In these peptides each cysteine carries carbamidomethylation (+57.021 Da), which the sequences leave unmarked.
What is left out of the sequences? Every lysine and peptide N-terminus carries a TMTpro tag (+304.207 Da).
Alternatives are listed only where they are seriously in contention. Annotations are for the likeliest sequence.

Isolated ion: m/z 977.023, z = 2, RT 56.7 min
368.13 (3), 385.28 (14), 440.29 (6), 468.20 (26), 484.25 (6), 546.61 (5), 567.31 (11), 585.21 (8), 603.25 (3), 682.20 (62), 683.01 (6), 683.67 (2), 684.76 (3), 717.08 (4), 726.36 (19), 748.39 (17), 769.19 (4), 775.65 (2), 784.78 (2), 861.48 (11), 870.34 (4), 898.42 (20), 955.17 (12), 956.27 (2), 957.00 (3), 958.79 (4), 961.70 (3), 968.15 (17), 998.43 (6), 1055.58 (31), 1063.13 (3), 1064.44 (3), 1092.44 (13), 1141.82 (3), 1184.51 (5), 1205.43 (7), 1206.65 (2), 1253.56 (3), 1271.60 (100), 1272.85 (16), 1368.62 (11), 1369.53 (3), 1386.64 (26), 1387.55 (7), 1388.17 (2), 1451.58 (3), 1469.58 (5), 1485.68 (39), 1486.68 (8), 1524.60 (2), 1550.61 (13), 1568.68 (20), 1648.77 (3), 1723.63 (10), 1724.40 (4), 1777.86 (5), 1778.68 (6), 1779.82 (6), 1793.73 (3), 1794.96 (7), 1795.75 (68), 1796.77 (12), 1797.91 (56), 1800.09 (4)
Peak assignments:
  1271.60 y11
  682.20 b3
  1485.68 y13
  1055.58 y9
  468.20 b1
  1386.64 y12
  1568.68 b11
  898.42 b5
  726.36 b10-H2O++
  748.39 y6
  968.15 prec-H2O++
  385.28 y3
  1092.44 b7
  1550.61 b11-H2O
  567.31 b2
  1368.62 b9
  861.48 y7
  1486.68 y13 isotope
  585.21 y5
  1205.43 b8
  1387.55 y12 isotope
  440.29 a1
  998.43 y8
  683.01 b3 isotope
  484.25 y4
  1469.58 b10
  1184.51 y10
  870.34 a5
  368.13 y3-NH3
  1648.77 b12-NH3
  603.25 b8++
  1451.58 b10-H2O
  1253.56 y11-H2O
  1064.44 a7
ID: YVDSEGHLYTVPIR
Match probability: 99%
Modifications: only the fixed ones
Taxon: Homo sapiens
Order not fixed by the main ion series: P12-R14

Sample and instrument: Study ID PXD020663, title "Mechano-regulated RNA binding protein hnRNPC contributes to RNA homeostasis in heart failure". The analysed material came from Homo sapiens. Peptides were produced with trypsin as the protease. How were the spectra acquired? On Orbitrap Fusion Lumos, using CID. Fragments were measured at unit resolution, so match them within 0.5 m/z.